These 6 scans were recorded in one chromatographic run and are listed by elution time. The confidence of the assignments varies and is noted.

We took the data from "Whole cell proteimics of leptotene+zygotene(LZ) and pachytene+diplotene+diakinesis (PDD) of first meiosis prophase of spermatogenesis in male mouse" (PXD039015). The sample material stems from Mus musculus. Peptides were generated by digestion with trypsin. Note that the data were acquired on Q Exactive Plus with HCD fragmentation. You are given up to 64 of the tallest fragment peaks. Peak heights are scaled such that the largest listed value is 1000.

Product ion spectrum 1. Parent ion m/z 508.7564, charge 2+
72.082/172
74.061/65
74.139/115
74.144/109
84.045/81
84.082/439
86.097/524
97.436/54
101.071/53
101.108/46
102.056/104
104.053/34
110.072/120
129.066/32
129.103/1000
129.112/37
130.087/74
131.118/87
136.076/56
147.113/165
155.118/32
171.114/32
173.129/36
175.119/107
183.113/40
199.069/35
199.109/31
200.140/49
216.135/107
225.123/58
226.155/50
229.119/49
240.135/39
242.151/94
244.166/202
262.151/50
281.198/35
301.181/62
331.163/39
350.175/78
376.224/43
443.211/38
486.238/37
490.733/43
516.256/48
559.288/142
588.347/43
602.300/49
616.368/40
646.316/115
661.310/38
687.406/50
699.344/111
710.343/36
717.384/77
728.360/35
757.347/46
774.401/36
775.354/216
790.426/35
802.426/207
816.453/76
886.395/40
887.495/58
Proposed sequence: LQESPEASR (prob. 80%)
Assigned peaks:
y1	175.119
y2	262.151
y5	559.288
y6	646.316
y7	775.354
b2	242.151
y7-H2O	757.347
y8-NH3	886.395
y8-H2O^2+	443.211
b2-NH3	225.123
immonium E-H2O	84.045
immonium L/I	86.097
immonium Q	101.071
immonium E	102.056
immonium R	129.112
Looks chimeric with: SKDATASLPK, 2+, precursor 509.29. Ions: y1 147.113, b2 216.135, y2 244.166, b3 331.163, y6 616.368, y7 687.406, b8 774.401, y8 802.426

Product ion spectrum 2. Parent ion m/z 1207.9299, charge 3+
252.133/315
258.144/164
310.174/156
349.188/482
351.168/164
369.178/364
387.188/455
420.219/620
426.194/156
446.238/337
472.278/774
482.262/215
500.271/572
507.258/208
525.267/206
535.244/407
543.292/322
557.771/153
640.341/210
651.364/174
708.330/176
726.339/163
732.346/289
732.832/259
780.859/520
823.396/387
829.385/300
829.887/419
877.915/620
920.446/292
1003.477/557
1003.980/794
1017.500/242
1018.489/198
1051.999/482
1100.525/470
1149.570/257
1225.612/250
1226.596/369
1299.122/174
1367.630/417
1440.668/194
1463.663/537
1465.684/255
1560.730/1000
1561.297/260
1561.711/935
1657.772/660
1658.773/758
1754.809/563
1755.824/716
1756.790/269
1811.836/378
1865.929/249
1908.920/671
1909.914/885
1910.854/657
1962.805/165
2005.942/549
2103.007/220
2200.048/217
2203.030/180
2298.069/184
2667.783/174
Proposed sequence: no peptide assigned

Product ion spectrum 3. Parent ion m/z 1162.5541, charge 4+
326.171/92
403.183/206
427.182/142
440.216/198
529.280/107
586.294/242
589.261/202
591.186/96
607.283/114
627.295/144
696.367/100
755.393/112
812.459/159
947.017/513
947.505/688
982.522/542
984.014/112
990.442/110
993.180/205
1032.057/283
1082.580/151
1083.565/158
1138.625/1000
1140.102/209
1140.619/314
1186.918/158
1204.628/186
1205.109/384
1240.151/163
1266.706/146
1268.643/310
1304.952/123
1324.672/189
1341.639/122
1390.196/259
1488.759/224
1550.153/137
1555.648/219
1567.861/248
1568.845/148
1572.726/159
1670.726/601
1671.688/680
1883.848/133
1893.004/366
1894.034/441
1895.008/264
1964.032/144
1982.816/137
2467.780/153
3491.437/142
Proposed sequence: no reliable match

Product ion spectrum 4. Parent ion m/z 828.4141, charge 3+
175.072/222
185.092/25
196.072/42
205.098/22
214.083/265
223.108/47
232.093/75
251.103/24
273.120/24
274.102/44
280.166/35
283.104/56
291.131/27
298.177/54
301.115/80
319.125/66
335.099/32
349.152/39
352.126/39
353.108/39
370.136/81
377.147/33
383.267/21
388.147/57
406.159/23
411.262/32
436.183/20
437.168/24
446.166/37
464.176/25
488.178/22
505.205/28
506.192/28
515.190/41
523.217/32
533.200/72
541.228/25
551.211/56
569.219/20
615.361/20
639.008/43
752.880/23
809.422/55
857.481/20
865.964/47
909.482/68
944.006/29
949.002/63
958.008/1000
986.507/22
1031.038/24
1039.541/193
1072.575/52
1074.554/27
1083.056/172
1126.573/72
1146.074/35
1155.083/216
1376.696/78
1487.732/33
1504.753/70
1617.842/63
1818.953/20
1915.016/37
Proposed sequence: no confident match

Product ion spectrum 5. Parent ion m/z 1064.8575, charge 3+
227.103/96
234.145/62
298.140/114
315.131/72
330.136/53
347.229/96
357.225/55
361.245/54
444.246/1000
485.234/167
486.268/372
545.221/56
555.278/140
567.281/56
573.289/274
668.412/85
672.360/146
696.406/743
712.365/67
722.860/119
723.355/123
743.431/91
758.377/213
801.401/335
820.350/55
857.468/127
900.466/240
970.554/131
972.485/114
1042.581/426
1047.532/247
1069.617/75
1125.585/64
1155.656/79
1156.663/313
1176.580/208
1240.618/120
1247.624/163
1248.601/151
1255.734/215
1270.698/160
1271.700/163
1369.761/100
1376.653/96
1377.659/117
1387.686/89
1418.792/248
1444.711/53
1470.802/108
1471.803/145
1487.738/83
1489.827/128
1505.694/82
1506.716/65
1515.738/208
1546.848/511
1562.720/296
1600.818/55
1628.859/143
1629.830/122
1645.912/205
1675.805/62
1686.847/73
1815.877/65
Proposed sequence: unassigned

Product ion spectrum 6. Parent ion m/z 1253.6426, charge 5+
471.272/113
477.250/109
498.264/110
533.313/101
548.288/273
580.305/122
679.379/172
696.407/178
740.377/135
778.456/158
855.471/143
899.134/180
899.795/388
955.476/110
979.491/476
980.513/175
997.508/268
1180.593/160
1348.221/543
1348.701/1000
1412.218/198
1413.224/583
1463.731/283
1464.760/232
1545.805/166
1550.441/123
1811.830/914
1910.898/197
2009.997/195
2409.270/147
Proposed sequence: no confident match